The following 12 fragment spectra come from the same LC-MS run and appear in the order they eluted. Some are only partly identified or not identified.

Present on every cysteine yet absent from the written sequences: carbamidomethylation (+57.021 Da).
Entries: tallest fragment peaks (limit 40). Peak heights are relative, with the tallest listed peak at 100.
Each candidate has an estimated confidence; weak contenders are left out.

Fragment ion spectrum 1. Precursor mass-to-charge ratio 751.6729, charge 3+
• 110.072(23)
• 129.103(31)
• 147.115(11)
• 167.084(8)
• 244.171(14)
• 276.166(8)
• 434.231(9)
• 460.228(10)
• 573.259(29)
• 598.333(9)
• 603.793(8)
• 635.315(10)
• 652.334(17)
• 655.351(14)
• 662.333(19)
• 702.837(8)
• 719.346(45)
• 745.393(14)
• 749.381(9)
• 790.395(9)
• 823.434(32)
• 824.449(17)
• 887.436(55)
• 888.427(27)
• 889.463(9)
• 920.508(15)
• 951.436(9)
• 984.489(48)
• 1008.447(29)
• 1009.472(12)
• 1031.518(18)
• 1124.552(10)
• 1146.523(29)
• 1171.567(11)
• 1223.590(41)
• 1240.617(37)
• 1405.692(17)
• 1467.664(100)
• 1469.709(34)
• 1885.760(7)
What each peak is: 147.115 y1, 719.346 y7, 887.436 y9, 984.489 y10, 129.103 y1-H2O, 460.228 y4-H2O, 823.434 y9-CH4SO, 1124.552 y12-H3PO4, 1171.567 b11-H3PO4
Matches:
  KNLFDNQGNAS(ph)PPAGPSSM(ox)PK, 90%
Molecular formula: C92H146N27O35PS | Protein's organism: Mus musculus

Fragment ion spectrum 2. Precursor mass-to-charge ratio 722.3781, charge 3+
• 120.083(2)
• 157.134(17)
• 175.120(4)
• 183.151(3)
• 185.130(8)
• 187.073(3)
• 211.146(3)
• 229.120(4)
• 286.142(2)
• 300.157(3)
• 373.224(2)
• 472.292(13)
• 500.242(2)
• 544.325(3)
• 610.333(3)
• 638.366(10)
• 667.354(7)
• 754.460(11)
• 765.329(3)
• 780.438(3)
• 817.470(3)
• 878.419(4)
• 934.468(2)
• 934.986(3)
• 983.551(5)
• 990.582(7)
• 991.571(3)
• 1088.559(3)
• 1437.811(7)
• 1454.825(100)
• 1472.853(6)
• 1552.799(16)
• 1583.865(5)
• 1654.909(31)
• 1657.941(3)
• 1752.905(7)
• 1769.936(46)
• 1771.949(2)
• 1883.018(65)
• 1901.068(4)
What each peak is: 175.120 y1, 472.292 y4, 1552.799 y14, 1752.905 y16, 934.468 y17++, 185.130 b2, 638.366 y6-H3PO4, 1454.825 y14-H3PO4, 1583.865 y15-H3PO4, 1654.909 y16-H3PO4, 1769.936 y17-H3PO4, 1883.018 y18-H3PO4, 157.134 a2, 187.073 DA internal, 229.120 LD internal, 300.157 LDA internal
Matches:
  AILDAEPGPRPALQPS(ph)PSIR, 90%
Molecular formula: C92H154N27O31P | Protein's organism: Mus musculus

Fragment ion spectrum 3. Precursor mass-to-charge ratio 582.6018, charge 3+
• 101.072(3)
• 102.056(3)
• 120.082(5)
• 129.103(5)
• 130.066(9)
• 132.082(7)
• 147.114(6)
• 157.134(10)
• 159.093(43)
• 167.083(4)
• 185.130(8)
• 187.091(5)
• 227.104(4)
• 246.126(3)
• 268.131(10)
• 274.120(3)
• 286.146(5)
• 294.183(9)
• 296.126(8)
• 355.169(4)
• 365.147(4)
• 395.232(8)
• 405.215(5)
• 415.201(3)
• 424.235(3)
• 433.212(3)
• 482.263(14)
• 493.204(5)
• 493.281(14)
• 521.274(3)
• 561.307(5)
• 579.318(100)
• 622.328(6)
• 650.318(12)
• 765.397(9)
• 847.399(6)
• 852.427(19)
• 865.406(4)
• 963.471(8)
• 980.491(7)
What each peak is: 147.114 y1, 294.183 y2, 395.232 y3, 482.263 y4, 579.318 y5, 765.397 y6, 852.427 y7, 980.491 y8, 185.130 b2, 129.103 y1-H2O, 561.307 y5-H2O, 963.471 y8-NH3, 157.134 a2, 227.104 PE internal, 246.126 SW-CO internal, 274.120 SW internal, 433.212 PSTF internal, 101.072 immonium Q, 102.056 immonium E, 120.082 immonium F, 159.093 immonium W
Matches:
  LATSS(ph)PEQSWPSTFK, 75%
  LATS(ph)SPEQSWPSTFK, 20%
Protein's organism: Mus musculus

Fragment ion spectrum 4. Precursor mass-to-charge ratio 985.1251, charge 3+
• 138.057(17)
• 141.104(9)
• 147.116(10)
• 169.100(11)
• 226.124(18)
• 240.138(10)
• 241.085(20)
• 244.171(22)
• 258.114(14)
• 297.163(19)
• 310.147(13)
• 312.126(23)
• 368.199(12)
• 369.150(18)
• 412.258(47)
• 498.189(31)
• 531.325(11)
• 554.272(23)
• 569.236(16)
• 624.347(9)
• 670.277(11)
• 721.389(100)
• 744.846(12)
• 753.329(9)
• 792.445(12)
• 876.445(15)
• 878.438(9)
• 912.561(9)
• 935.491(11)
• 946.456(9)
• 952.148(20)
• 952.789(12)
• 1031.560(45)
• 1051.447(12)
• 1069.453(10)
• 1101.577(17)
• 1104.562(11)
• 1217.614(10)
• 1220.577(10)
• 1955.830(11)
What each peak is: 147.116 y1, 244.171 y2, 412.258 y4, 624.347 y6, 721.389 y7, 792.445 y8, 1031.560 y11, 1217.614 y13, 935.491 y20++, 876.445 y19-NH3++, 241.085 b2-H3PO4, 312.126 b3-H3PO4, 369.150 b4-H3PO4, 498.189 b5-H3PO4, 670.277 b7-H3PO4, 141.104 AP-CO internal, 169.100 AP internal, 240.138 APA internal
Matches:
  (ac)-S(ph)EAGEATTGGTTLPQAAADAPAAAPPDPAPK, 90%
Molecular formula: C122H194N33O50P | Protein's organism: Mus musculus

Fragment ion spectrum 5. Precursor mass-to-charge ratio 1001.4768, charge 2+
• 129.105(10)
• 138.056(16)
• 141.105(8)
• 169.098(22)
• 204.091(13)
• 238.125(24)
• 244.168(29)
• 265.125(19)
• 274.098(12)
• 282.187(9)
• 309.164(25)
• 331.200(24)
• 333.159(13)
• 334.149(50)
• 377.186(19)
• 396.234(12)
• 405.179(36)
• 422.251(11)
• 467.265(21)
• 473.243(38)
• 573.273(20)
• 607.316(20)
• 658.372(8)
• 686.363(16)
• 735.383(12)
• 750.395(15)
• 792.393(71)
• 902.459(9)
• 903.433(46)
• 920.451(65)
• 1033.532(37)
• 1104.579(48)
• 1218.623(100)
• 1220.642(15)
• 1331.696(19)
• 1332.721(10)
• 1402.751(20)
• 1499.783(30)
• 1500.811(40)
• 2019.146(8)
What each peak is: 244.168 y2, 331.200 y3, 607.316 y5, 735.383 y7, 792.393 y8, 920.451 y9, 1033.532 y10, 1104.579 y11, 1218.623 y12, 1331.696 y13, 1402.751 y14, 1499.783 y15, 750.395 y15++, 265.125 b2, 129.105 y1-H2O, 902.459 y9-H2O, 903.433 y9-NH3, 405.179 b4-H3PO4, 573.273 b6-H3PO4, 686.363 b7-H3PO4, 141.105 AP-CO internal, 169.098 AP internal, 333.159 GGAF internal, 467.265 PAINA internal
Matches:
  TYS(ph)APAINAIQGGAFESPK, 95%
  T(ph)YSAPAINAIQGGAFESPK, 5%
Molecular formula: C86H133N22O31P

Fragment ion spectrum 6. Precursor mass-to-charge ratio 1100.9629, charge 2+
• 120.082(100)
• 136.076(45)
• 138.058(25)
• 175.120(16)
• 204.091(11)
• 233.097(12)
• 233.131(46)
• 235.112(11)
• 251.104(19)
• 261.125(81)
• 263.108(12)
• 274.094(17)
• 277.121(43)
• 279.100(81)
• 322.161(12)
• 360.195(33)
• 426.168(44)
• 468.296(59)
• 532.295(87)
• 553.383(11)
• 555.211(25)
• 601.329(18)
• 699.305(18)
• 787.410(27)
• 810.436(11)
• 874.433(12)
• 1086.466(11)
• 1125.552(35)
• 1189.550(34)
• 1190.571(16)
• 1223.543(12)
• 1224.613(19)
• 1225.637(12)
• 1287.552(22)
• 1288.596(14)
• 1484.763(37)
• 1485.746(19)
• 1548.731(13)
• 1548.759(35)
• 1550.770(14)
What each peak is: 175.120 y1, 532.295 y4, 279.100 b2, 426.168 b3, 555.211 b4, 468.296 y4-CH4SO, 874.433 y7-H3PO4, 1189.550 y10-H3PO4, 1548.731 y13-H3PO4, 251.104 a2, 233.131 PY-CO internal, 261.125 PY internal, 277.121 FE internal, 360.195 PYV internal, 120.082 immonium F, 136.076 immonium Y
Matches:
  YDFEPYVSNNSWS(ph)PIM(ox)R, 99%
Molecular formula: C96H134N23O33PS | Protein's organism: Mus musculus

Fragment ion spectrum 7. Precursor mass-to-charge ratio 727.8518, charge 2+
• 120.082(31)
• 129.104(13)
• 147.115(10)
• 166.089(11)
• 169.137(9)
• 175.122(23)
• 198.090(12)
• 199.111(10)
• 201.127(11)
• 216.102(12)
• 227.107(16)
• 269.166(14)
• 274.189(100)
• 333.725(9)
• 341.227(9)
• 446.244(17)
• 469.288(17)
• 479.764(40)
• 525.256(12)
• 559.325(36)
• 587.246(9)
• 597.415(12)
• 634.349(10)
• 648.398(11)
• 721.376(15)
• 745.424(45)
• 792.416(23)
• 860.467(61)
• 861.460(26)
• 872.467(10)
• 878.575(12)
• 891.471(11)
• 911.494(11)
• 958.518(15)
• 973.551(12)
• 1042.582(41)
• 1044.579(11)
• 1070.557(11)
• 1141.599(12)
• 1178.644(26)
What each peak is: 175.122 y1, 274.189 y2, 446.244 y4, 559.325 y5, 745.424 y7, 860.467 y8, 973.551 y9, 216.102 b3, 1042.582 y10-H3PO4, 198.090 b3-H2O, 911.494 b10-H3PO4
Matches:
  AGSVS(ph)LDSVLGDVR, 75%
  AGS(ph)VSLDSVLGDVR, 15%
Protein's organism: Mus musculus

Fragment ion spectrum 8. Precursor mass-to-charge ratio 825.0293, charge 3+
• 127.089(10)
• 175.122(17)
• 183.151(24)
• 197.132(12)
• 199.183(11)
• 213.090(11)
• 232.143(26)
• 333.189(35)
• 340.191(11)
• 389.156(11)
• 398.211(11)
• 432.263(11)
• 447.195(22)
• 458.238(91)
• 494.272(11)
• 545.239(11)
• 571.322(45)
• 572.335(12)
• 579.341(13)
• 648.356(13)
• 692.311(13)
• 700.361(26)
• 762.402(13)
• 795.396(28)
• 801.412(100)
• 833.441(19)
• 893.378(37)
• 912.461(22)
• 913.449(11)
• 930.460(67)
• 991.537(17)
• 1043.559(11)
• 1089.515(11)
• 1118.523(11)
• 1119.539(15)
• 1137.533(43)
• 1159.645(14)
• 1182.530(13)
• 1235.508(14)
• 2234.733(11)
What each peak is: 232.143 y2, 458.238 y4, 571.322 y5, 700.361 y6, 801.412 y7, 930.460 y8, 1235.508 b14-H3PO4
Matches:
  LGADGAGS(ph)TES(ph)LGGPLETELPEGR, 55%
  LGADGAGST(ph)ES(ph)LGGPLETELPEGR, 25%
  LGADGAGS(ph)T(ph)ESLGGPLETELPEGR, 10%
Protein's organism: Mus musculus

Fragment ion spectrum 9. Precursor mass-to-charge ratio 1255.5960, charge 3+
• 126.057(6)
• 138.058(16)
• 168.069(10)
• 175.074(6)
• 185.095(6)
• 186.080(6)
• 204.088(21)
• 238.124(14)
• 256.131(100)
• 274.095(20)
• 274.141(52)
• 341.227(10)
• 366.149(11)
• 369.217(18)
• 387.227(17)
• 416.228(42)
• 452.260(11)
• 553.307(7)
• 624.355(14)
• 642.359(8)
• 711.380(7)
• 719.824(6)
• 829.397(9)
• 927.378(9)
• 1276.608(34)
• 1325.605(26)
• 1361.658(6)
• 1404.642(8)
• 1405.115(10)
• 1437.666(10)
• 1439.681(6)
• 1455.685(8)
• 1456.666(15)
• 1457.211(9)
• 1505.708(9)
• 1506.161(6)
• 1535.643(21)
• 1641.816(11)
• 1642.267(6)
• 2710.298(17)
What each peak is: 416.228 y4, 927.378 y9, 1535.643 y15, 1325.605 y27++, 1404.642 y29++, 1505.708 y31++, 175.074 b2, 274.141 b3, 387.227 b4, 642.359 b7, 829.397 y9-H3PO4, 1437.666 y15-H3PO4, 1276.608 y27-H3PO4++, 2710.298 y29-H3PO4, 1456.666 y31-H3PO4++, 256.131 b3-H2O, 369.217 b4-H2O, 553.307 b6-H2O, 624.355 b7-H2O, 185.095 PS internal
Matches:
  SSVLPSALTTSAPSSAVSVVSSVDPTHASDTGGES(ph)PGSR, 55%
  SSVLPSALTTSAPSSAVSVVSSVDPTHASDT(ph)GGESPGSR, 5%

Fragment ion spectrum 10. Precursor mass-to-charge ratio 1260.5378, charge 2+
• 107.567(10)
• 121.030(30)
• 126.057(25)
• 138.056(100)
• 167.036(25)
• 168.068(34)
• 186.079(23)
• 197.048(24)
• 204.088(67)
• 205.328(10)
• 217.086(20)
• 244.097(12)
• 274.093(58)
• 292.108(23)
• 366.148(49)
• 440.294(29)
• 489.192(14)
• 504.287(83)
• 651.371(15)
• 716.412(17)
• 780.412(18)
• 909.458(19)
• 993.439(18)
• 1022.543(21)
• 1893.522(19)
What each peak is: 504.287 y4, 780.412 y6, 1022.543 y8
Matches:
  ELSEES(ph)EDEELQLEEFPM(ox)LK, 35%
  ELS(ph)EESEDEELQLEEFPM(ox)LK, 25%

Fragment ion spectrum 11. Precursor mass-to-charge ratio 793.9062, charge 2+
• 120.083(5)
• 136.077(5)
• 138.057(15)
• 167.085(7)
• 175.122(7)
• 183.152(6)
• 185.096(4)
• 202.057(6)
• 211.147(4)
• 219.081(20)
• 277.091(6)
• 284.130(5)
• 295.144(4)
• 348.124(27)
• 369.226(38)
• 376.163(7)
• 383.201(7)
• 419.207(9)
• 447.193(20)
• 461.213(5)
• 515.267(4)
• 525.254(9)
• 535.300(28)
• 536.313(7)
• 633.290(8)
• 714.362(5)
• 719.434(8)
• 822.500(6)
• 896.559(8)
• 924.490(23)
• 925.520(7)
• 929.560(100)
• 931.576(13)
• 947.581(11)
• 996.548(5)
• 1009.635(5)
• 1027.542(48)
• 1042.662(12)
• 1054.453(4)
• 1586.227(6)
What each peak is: 175.122 y1, 369.226 y3, 1027.542 y9, 219.081 b2, 348.124 b3, 447.193 b4, 535.300 y5-H3PO4, 929.560 y9-H3PO4, 183.152 LP-CO internal, 211.147 LP internal
Matches:
  AM(ox)EVLPLALPS(ph)PPR, 90%
Molecular formula: C68H116N17O22PS | Protein's organism: Mus musculus

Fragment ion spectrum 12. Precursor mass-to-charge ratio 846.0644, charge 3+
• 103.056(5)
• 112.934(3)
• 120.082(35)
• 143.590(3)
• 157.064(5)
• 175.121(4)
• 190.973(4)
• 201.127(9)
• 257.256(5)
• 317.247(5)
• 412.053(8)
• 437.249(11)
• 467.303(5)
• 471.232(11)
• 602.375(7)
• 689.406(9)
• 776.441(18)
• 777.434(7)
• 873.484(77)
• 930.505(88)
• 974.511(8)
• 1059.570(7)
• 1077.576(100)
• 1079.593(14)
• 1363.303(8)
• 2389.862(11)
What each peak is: 175.121 y1, 602.375 y5, 689.406 y6, 776.441 y7, 873.484 y8, 437.249 y8++, 930.505 y9, 1077.576 y10, 1059.570 y10-H2O, 157.064 b2-H2O, 471.232 b6-H3PO4, 201.127 TV internal, 120.082 immonium F
Matches:
  SSGLGS(ph)PTGSFNSTVFGPSSLNSLR, 35%
  SS(ph)GLGSPTGSFNSTVFGPSSLNSLR, 20%
  S(ph)SGLGSPTGSFNSTVFGPSSLNSLR, 15%
  SSGLGSPTGSFNS(ph)TVFGPSSLNSLR, 5%

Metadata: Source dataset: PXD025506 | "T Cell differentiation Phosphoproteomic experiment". Taxon: Mus musculus. The sample: strain: D10.G4.1 T cell line; material: CD4+ T cells; time: 10 min; medium: RPMI 1640 with 10% fetal bovine serum and IL-2; extract: Fe-NTA phosphopeptide enrichment of tryptic digest. The peptides result from digestion with trypsin. Measurements were performed with Q Exactive HF as the instrument.